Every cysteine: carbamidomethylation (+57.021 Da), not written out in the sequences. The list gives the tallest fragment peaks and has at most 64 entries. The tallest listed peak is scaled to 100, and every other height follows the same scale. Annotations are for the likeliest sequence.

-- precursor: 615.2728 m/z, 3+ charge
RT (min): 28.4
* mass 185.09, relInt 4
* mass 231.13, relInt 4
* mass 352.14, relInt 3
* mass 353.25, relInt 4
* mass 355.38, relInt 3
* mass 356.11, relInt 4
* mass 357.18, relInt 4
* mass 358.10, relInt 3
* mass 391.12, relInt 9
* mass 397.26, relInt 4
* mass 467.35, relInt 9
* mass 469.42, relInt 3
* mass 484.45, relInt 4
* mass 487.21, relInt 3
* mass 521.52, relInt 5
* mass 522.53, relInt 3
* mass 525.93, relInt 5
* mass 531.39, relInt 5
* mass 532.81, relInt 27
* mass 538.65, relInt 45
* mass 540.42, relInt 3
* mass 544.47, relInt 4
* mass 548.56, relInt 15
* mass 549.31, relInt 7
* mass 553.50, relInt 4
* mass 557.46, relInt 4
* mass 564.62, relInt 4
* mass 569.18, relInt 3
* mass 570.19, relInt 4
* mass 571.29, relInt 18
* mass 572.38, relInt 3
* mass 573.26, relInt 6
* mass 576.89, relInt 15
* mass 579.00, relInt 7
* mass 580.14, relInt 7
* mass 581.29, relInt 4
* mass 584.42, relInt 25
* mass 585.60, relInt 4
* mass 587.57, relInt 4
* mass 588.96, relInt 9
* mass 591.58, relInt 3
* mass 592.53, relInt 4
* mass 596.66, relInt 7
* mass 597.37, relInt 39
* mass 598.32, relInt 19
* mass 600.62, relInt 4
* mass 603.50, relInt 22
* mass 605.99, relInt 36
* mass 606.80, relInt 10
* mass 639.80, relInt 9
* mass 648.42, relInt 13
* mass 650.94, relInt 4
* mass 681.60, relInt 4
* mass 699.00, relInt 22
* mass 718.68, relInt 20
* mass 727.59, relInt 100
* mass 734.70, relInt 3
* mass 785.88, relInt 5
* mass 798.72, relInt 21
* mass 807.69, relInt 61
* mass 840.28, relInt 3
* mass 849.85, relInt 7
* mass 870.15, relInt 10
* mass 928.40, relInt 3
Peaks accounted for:
487.21  y(4)
544.47  y(5) +G
467.35  y(8)++ +HDH
548.56  y(9)++ +Y
584.42  y(10)++ +A
648.42  y(11)++ +Q
699.00  y(12)++ +T
727.59  y(13)++ +G
807.69  y(14)++ +C
538.65  y(14)+++
231.13  b(2) +DD
391.12  b(3) +C
650.94  b(11)++
639.80  y(11)-NH3++ or y(11)-H2O++
798.72  y(14)-H2O++ or y(14)-NH3++
Candidate: DDCGTQAYHDHGIVQK [confident, 99%]
Elemental formula: C76H114N24O28S | Monoisotopic mass: 1842.7955 Da | Precursor mass error: +0.6 ppm | Backbone bonds with an ion: 9 of 15 | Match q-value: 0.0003 | Protein: Delta-aminolevulinic acid dehydratase (hemB, P30950) | Taxon: Bacillus subtilis

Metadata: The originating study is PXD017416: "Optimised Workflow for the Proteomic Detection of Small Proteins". The specimen is from Bacillus subtilis subsp. subtilis str. 168. Recorded for this sample: strain: 168 trp+; material: cells; extract: trypsin digest; method: LTQ Orbitrap Elite, CID. The proteins had been digested by trypsin. Fragmentation by CID. MS2 resolution: low (0.5 m/z tolerance).